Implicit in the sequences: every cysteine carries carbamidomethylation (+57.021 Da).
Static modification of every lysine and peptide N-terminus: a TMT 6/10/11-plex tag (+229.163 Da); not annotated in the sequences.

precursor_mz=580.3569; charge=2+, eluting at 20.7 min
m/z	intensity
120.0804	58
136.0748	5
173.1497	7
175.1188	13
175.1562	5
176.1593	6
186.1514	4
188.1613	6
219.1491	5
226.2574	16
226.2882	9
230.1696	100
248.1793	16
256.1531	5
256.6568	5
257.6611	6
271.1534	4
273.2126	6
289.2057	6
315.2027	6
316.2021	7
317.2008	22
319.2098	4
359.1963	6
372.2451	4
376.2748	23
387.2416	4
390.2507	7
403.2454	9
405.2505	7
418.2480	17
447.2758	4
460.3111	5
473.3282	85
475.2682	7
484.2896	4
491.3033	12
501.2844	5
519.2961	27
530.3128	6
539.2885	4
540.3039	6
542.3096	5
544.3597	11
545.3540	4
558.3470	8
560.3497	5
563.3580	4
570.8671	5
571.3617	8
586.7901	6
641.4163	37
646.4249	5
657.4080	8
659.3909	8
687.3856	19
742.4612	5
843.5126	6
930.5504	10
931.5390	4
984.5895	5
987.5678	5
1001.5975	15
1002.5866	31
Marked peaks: y1 +K 376.2748, y2 +P 473.3282, y3 +A 544.3597, y4 +P 641.4163, y5 +T 742.4612, y6 +T 843.5126, b1 +S 317.2008, b2 +T 418.2480, b3 +T 519.2961, b5 +PA 687.3856, b3-H2O 501.2844, a1 289.2057, a2 390.2507, a3 491.3033, a5 659.3909, tag ion 230.1696
Sequence: STTPAPK, very strong, 99%
Bonds covered: 6 of 6; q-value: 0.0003

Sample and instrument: The analysed material came from Homo sapiens. Protease: trypsin. Acquired on Orbitrap Fusion with HCD.